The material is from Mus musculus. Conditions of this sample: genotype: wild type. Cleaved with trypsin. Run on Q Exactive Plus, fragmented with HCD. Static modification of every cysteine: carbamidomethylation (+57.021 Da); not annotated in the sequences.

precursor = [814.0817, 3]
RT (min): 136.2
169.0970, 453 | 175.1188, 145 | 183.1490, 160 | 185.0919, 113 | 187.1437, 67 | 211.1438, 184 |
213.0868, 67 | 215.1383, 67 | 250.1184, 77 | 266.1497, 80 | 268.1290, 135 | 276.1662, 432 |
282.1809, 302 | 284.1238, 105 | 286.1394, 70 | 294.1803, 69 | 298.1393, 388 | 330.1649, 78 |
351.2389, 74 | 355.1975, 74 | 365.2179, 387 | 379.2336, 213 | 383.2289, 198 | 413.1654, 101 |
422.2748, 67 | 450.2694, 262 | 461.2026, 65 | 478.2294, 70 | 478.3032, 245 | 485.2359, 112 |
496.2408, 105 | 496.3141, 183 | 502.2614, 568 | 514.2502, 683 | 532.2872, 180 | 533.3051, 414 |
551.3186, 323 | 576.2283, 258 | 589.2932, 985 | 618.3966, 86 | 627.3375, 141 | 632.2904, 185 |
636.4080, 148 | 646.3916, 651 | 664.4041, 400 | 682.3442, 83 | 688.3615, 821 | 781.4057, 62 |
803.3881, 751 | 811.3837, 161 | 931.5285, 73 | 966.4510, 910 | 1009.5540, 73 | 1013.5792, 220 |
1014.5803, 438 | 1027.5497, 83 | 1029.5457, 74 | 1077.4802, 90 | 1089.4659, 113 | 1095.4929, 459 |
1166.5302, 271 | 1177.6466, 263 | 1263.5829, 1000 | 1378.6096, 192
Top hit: PAPLATLPSTLDPAEYDVSPETR - firm
Mods: none | Theoretical neutral mass: 2439.2169 Da | Precursor error: +2.6 ppm | Intensity explained: 83% | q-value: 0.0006 | Neutral mass: 2439.223 Da | Order taken from the database: P1-A2, P8-L11, P20-E21
Fragment matches: {"169.0970": "b2", "175.1188": "y1", "183.1490": "internal PL-CO", "185.0919": "internal PS", "187.1437": "internal TL-CO", "211.1438": "internal PL", "213.0868": "internal DP", "215.1383": "internal TL", "266.1497": "b3", "268.1290": "internal PST-H2O", "276.1662": "y2", "282.1809": "internal APL", "284.1238": "internal DPA", "286.1394": "internal PST", "298.1393": "internal PAE", "330.1649": "internal TLD", "351.2389": "a4", "379.2336": "b4", "383.2289": "internal PLAT", "413.1654": "internal DPAE", "422.2748": "a5", "450.2694": "b5", "461.2026": "internal PAEY", "485.2359": "y4-NH3", "496.3141": "internal PLATL", "502.2614": "y4", "514.2502": "internal PSTLD", "533.3051": "b6-H2O", "551.3186": "b6", "576.2283": "internal PAEYD", "589.2932": "y5", "632.2904": "y11++", "636.4080": "a7", "646.3916": "b7-H2O", "664.4041": "b7", "688.3615": "y6", "803.3881": "y7", "931.5285": "b10-H2O", "966.4510": "y8", "1077.4802": "y9-H2O", "1095.4929": "y9", "1166.5302": "y10", "1177.6466": "b12", "1263.5829": "y11", "1378.6096": "y12"}